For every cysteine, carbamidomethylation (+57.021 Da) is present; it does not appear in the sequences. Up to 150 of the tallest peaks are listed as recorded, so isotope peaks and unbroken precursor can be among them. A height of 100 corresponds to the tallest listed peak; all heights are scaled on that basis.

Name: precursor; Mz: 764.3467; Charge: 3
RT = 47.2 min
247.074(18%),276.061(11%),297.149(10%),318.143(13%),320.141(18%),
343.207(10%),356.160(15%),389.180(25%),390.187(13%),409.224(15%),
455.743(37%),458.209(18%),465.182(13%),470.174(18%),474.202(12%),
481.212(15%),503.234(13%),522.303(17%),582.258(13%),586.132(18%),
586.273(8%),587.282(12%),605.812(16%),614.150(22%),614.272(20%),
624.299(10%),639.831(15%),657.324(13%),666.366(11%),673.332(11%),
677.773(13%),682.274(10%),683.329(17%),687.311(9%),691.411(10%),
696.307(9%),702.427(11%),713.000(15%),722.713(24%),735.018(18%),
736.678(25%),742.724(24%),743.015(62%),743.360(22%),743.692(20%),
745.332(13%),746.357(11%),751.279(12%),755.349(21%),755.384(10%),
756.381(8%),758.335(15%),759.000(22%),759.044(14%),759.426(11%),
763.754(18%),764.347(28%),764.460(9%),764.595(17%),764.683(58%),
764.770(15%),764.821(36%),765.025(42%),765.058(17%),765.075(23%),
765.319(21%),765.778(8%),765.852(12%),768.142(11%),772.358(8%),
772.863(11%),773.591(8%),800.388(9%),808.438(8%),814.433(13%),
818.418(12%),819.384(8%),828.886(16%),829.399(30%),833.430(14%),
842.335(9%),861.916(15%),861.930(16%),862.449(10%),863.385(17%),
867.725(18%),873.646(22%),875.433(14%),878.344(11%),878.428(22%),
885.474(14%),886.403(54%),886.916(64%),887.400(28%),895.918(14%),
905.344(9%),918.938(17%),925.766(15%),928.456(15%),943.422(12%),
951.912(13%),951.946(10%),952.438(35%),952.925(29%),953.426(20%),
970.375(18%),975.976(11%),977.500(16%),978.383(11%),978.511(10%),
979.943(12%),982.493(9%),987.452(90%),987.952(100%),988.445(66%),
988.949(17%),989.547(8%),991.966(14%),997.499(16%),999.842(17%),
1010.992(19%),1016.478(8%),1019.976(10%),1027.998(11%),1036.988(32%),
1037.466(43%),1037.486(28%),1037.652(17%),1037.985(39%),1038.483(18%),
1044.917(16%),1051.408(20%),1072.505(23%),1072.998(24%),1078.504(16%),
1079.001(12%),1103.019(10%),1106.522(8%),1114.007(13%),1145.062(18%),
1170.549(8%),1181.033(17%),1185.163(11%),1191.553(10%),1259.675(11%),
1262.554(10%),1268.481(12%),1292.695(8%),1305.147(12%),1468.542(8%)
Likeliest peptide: M(ox)AVAMDLCDRDSPFGSIHPR
Certainty: 0.90
Modified residues: oxidation on M1; Monoisotopic mass: 2290.0293 Da; Precursor error: -4.8 ppm; Bond coverage: 12 of 19; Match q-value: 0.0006; Precursor neutral mass: 2290.018 Da; Specificity: one end was not made by the enzyme; Order not fixed by the main ion series: C8-D11, P13-F14, G15-S16, H18-R20
Labelled peaks: 409.224: y3, 522.303: y4, 666.366: y6, 455.743: y8^2+, 997.499: y9, 772.358: y13^2+, 828.886: y14^2+, 886.403: y15^2+, 951.912: y16^2+, 987.452: y17^2+, 1036.988: y18^2+, 1072.505: y19^2+, 318.143: b3, 389.180: b4, 683.329: y12-18^2+, 943.422: y16-17^2+, 1027.998: y18-18^2+, 682.274: b12-18^2+, 743.015: p-64^3+, 758.335: p-18^3+, 764.347: p^3+, 390.187: b4 isotope, 764.683: p^3+ isotope, 772.863: y13^2+ isotope, 987.952: y17^2+ isotope, 988.445: y17^2+ 2nd isotope, 988.949: y17^2+ 3rd isotope, 1037.486: y18^2+ isotope, 1037.985: y18^2+ 2nd isotope, 1038.483: y18^2+ 3rd isotope, 1072.998: y19^2+ isotope

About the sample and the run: This sample is of Homo sapiens origin. Sample details: material: esophagogastric junction tissue. The proteins had been digested by trypsin. Measured on autoflex.